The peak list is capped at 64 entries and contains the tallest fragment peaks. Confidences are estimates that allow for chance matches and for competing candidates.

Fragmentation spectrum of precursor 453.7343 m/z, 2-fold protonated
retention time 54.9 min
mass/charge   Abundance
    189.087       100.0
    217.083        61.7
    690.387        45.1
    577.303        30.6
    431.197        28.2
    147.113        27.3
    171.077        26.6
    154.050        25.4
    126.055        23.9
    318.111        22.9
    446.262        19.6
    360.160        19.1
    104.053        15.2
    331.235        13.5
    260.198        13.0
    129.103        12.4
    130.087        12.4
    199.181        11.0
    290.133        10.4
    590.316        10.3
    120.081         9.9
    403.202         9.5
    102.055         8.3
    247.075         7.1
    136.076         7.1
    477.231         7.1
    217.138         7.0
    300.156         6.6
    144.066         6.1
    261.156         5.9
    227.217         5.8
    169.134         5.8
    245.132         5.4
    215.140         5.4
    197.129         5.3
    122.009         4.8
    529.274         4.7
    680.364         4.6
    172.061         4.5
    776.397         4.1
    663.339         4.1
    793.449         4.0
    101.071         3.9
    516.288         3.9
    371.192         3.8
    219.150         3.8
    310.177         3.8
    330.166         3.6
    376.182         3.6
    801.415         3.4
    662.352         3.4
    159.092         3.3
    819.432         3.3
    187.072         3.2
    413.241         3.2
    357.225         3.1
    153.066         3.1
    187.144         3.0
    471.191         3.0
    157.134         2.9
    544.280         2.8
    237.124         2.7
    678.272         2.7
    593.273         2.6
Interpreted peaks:
147.113	y1 +K
260.198	y2 +I
331.235	y3 +A
446.262	y4 +D
577.303	y5 +M
690.387	y6 +L
819.432	y7 +E
217.083	b2 +SE
330.166	b3 +L
129.103	y1-H2O
130.087	y1-NH3
801.415	y7-H2O
189.087	a2
187.072	internal DA
217.138	internal LM-CO
245.132	internal LM
247.075	internal MD
300.156	internal DAI
318.111	internal MDA
360.160	internal LMD
431.197	internal LMDA
102.055	immonium E
104.053	immonium M
Top candidate: SELMDAIK
ID confidence: confident, 99%
Other candidates: n/a
Calculated mass: 905.4528 Da; Precursor error: +1.4 ppm; Share of listed intensity explained: 64%; Cleavages seen: 7 of 7; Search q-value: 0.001; Neutral mass: 905.454 Da; Stretches of unproven order: none

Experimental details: Sampled organism(s): Danio rerio. Enzyme used for proteolysis: trypsin. Dissociation method: HCD.